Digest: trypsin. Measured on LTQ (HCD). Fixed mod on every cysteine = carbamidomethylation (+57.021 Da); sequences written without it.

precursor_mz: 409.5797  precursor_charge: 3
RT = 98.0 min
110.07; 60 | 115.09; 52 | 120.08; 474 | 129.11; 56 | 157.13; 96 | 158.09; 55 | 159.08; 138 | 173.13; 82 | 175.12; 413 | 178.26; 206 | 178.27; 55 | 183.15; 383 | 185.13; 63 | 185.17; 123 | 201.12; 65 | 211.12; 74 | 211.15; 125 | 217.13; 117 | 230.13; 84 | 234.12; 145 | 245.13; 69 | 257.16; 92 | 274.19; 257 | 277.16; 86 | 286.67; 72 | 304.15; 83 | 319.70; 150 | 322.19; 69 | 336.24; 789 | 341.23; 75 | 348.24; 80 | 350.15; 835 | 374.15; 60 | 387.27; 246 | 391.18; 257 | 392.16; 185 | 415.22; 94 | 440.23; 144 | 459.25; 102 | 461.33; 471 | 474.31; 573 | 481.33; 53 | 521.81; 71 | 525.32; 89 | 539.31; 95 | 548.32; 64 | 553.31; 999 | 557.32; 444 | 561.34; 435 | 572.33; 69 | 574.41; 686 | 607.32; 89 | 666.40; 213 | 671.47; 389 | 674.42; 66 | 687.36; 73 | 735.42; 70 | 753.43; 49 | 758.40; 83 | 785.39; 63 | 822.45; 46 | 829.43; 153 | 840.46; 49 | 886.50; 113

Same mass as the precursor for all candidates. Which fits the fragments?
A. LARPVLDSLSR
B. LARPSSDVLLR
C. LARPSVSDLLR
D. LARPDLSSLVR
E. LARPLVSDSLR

Which one? D, LARPDLSSLVR. The counts of b and y ions that match are 6 for A, 7 for B, 7 for C, 16 for D and 6 for E.

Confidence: almost certain, 99%
What each peak is:
m/z 175.12: y(1)
m/z 274.19: y(2)
m/z 387.27: y(3)
m/z 474.31: y(4)
m/z 561.34: y(5)
m/z 674.42: y(6)
m/z 886.50: y(8)
m/z 521.81: y(9)++
m/z 557.32: y(10)++
m/z 185.13: b(2)
m/z 341.23: b(3)
m/z 553.31: b(5)
m/z 277.16: b(5)++
m/z 666.40: b(6)
m/z 753.43: b(7)
m/z 840.46: b(8)
m/z 158.09: y(1)-NH3
m/z 257.16: y(2)-NH3
m/z 548.32: y(10)-H2O++
m/z 735.42: b(7)-H2O
m/z 822.45: b(8)-H2O
m/z 157.13: a(2)
m/z 525.32: a(5)
m/z 440.23: int ARPD
Likely also present: DAPIAADIHFR (3+), giving y(2) 322.19, y(3) 459.25, y(4) 572.33, y(5) 687.36, y(6) 758.40, y(7) 829.43